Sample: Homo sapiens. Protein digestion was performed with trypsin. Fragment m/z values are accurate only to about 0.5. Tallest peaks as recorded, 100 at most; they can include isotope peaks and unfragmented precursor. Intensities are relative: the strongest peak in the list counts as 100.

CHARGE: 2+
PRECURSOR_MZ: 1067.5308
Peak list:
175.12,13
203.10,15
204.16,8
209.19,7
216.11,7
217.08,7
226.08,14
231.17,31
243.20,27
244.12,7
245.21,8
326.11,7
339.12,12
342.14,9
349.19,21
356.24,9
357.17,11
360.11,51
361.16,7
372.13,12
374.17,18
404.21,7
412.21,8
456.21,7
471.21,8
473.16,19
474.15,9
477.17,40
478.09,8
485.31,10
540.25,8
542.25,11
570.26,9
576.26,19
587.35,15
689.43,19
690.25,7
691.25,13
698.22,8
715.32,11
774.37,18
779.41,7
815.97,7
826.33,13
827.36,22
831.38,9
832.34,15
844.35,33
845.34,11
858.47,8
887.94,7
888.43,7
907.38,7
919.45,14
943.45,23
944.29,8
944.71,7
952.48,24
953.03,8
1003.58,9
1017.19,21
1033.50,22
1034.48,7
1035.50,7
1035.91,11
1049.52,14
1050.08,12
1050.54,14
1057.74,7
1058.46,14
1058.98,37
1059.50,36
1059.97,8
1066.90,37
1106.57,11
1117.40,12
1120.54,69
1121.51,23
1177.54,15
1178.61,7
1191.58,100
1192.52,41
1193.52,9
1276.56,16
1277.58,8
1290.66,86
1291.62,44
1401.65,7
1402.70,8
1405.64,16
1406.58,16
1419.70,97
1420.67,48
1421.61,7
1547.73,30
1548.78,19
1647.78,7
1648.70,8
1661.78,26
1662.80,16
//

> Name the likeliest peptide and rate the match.
- TEELNKEVASNSE(+14.02)LVQSSR: 0.90

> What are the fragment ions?
y1 175.12, a2 203.10, b2 231.17, y2-NH3 245.21, b3-H2O 342.14, y3 349.19, b3 360.11, b3 13C 361.16, b4-NH3 456.21, b4 473.16, y4 477.17, y4 13C 478.09, b5-NH3 570.26, y5 576.26, b5 or y11-H2O²⁺ 587.35, y6 689.43, y6 13C 690.25, b6-NH3 698.22, b6 715.32, y14²⁺ 774.37, b7-H2O 826.33, b7-NH3 827.36, y15²⁺ 831.38, y7 832.34, b7 844.35, b7 13C 845.34, y16²⁺ 887.94, y8 919.45, b8 943.45, b8 13C 944.29, y17²⁺ 952.48, y18²⁺ 1017.19, y9 1033.50, y9 13C 1034.48, prec-H2O²⁺ 1058.98, prec-NH3²⁺ 1059.50, y10 1120.54, y10 13C 1121.51, y11 1191.58, y11 13C 1192.52, y12 1290.66, y12 13C 1291.62, y13-H2O 1401.65, y13-NH3 1402.70, y13 1419.70, y13 13C 1420.67, y14 1547.73, y14 13C 1548.78, y15 1661.78, y15 13C 1662.80

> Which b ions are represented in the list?
b2, b3, b4, b6, b7 and b8.

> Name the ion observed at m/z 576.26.
Ion: y5. m/z: 576.26. Corresponds to the last 5 residues (VQSSR), charge 1+.